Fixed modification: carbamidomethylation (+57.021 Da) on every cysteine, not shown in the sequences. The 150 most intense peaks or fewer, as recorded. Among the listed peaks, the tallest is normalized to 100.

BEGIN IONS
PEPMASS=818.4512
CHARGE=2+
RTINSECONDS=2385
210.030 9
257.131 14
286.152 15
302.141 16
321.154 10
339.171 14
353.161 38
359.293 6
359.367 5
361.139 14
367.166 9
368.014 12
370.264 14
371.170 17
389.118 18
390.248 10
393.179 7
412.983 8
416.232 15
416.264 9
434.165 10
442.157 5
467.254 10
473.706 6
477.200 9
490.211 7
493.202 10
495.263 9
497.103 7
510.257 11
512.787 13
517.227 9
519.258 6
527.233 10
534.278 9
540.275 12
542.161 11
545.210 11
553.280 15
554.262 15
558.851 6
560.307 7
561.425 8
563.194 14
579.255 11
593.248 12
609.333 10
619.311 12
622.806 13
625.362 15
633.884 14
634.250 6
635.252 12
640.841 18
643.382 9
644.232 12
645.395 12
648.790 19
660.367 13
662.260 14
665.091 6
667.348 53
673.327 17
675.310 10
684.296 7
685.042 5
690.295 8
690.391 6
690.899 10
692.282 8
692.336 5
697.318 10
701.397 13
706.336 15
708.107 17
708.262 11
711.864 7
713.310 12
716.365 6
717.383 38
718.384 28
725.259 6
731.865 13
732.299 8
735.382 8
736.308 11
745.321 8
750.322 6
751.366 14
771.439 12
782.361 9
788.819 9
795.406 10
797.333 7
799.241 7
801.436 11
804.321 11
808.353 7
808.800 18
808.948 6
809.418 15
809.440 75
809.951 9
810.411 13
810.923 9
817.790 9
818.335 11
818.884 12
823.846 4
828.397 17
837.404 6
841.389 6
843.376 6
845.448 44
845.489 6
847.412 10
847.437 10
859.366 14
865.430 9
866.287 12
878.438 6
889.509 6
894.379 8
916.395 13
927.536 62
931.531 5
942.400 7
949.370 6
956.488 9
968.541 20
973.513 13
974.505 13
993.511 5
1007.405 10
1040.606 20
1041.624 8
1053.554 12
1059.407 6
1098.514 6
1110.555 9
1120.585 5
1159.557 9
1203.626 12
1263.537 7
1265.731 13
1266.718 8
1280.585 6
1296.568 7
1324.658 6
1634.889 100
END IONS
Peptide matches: {"QQNPQLGVQQVLQR": "high, 90%"}
Formula: C69H118N24O22; Theoretical neutral mass: 1634.8853 Da; Explained intensity: 17%; Bond coverage: 7 of 13; Precursor neutral mass: 1634.888 Da
Ions assigned: 286.152 -> y2-NH3; 353.161 -> b3-H2O; 371.170 -> b3; 416.264 -> y3; 579.255 -> b5-NH3; 643.382 -> y5; 690.391 -> y12^2+; 690.899 -> y12^2+ 13C; 692.336 -> b6-NH3; 771.439 -> y6; 809.440 -> prec-H2O^2+; 847.437 -> b8-H2O; 927.536 -> y8; 993.511 -> b9; 1040.606 -> y9; 1203.626 -> b11-NH3; 1265.731 -> y11

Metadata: The analysed material came from Chlamydomonas reinhardtii. The study asks how mitochondrial complex I, including the ferredoxin bridge and carbonic anhydrase domain, is assembled in Chlamydomonas reinhardtii, focusing on the assembly factor NDUFAF3. Mitochondria from a strain with C-terminally 3xFLAG-tagged NDUFAF3 were used for anti-FLAG immunoprecipitations, compared with wild-type mitochondria. Protein G immunoprecipitations with or without TYKY antibodies were also run, and interacting proteins were identified by mass spectrometry. Sample conditions: material: purified mitochondria; extract: immunoprecipitation eluate. Enzyme: trypsin. Note that the instrument was Q Exactive.